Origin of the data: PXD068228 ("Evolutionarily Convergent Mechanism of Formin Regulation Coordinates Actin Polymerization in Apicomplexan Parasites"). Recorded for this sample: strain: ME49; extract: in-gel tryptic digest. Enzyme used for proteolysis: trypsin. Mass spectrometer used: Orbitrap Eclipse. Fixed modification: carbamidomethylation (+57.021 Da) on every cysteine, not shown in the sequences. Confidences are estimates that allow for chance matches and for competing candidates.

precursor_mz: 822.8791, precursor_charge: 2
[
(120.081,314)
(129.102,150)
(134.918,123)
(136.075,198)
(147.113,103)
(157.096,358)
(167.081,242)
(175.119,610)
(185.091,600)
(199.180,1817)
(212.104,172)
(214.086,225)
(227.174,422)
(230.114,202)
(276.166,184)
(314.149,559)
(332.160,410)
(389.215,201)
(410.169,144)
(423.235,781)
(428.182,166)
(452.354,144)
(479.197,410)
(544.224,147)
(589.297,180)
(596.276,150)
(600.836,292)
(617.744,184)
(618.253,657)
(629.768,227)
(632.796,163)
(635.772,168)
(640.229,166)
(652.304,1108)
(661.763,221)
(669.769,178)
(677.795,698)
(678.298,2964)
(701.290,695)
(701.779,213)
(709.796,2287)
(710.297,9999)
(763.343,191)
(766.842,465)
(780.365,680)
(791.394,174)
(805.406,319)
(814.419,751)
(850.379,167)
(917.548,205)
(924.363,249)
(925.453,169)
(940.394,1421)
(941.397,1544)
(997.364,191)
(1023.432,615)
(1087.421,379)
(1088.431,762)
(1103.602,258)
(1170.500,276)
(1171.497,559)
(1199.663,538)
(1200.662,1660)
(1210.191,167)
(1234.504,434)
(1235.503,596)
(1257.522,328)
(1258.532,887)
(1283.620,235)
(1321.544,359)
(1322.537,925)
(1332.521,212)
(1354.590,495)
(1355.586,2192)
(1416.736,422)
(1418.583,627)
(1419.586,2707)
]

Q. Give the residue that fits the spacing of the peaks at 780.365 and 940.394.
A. The gap is 160.029, which matches cysteine (C) with carbamidomethylation, residue mass 160.031.

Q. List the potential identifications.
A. IIPSFM[+15.9949]CQGGDFTR
Conf.: very high

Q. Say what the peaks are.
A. 175.119 -> y1, 276.166 -> y2, 423.235 -> y3, 652.304 -> y6, 780.365 -> y7, 940.394 -> y8, 1087.421 -> y9, 544.224 -> y9(2+), 1234.504 -> y10, 617.744 -> y10(2+), 1321.544 -> y11, 1418.583 -> y12, 709.796 -> y12(2+), 227.174 -> b2, 763.343 -> y7-NH3, 1023.432 -> y9-CH4SO, 1170.500 -> y10-CH4SO, 1257.522 -> y11-CH4SO, 1354.590 -> y12-CH4SO, 677.795 -> y12-CH4SO(2+), 701.290 -> y12-NH3(2+), 199.180 -> a2, 314.149 -> internal PSF-H2O, 332.160 -> internal PSF, 479.197 -> internal PSFM[+15.9949], 120.081 -> imm. F, 941.397 -> y8 M+1, 1235.503 -> y10 M+1

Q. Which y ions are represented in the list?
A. y1, y2, y3, y6, y7, y8, y9, y10, y11 and y12.

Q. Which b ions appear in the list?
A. b2.

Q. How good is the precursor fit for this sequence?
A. The computed m/z is 822.8791; the error is therefore 0.0 ppm.